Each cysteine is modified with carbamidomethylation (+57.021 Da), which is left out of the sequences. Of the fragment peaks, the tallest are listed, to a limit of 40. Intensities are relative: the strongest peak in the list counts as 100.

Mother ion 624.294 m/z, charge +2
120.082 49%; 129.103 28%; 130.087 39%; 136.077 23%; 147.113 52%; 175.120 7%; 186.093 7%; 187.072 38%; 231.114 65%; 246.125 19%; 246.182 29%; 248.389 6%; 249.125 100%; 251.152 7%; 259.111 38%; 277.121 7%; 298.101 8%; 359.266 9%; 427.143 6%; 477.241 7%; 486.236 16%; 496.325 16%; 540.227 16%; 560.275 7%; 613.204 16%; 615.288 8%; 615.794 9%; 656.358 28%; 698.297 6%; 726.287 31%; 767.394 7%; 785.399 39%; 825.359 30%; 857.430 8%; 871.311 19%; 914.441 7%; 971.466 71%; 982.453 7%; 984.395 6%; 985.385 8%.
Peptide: EFGEECHLVK, 99%
Modified residues: only the fixed ones
Chemical formula: C54H82N14O18S
Calculated mass: 1246.5652 Da
Share of listed intensity explained: 72%
Cleavages seen: 8 of 9
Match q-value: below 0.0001
Neutral mass: 1246.573 Da
Peaks accounted for: 147.113: y1, 246.182: y2, 359.266: y3, 496.325: y4, 656.358: y5, 785.399: y6, 914.441: y7, 971.466: y8, 486.236: y8²⁺, 277.121: b2, 129.103: y1-H2O, 130.087: y1-NH3, 767.394: y6-H2O, 259.111: b2-H2O, 871.311: b7-H2O, 984.395: b8-H2O, 249.125: a2, 615.288: precursor-H2O²⁺, 187.072: internal GE, 251.152: internal HL, 427.143: internal ECH, 540.227: internal ECHL, 120.082: imm. F, 615.794: precursor-H2O²⁺ 13C

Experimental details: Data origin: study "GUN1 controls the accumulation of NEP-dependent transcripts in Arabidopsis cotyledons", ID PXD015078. Source species: Arabidopsis thaliana. Conditions of this sample: strain: Col-0; genotype: wild type; material: seedlings (cotyledons); treatment: lincomycin; time: 6 days after sowing; extract: soluble protein fraction. enzyme=trypsin. Instrument for these spectra: Q Exactive.